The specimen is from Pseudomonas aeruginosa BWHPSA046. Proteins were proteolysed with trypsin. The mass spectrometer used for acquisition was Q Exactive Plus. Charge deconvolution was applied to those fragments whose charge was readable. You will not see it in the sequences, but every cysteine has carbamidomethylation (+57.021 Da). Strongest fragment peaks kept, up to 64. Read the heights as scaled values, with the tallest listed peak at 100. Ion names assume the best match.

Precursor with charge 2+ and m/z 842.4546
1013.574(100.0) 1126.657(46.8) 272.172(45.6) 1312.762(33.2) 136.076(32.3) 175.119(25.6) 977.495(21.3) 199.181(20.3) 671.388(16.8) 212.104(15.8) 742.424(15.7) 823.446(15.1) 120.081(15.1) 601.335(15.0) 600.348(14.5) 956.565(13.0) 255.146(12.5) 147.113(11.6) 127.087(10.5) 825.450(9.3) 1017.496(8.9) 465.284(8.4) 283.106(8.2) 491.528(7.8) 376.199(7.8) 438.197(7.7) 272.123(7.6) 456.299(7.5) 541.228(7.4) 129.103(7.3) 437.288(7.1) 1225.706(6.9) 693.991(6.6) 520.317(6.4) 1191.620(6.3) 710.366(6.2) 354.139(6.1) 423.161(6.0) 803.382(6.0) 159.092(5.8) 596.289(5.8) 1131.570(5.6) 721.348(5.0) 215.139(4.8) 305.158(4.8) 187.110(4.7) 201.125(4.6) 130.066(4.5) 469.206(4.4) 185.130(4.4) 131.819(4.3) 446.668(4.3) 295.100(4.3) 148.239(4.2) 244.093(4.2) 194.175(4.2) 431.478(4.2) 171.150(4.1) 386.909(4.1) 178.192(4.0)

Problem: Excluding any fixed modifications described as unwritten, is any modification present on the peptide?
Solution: None to report.

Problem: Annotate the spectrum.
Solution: 1013.574 is y_11 | 1126.657 is y_12 | 1312.762 is y_14 | 175.119 is y_1 | 671.388 is y_7 | 742.424 is y_8 | 823.446 is b_9-H2O | 600.348 is y_6 | 956.565 is y_10 | 825.450 is y_9-H2O | 283.106 is b_3-H2O | 456.299 is y_4 | 541.228 is b_6-NH3 | 354.139 is b_4-H2O | 215.139 is int(LT) | 185.130 is int(LA) | 244.093 is b_2

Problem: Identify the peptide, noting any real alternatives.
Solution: ENGASVLGLTAAGSPLAR - 99%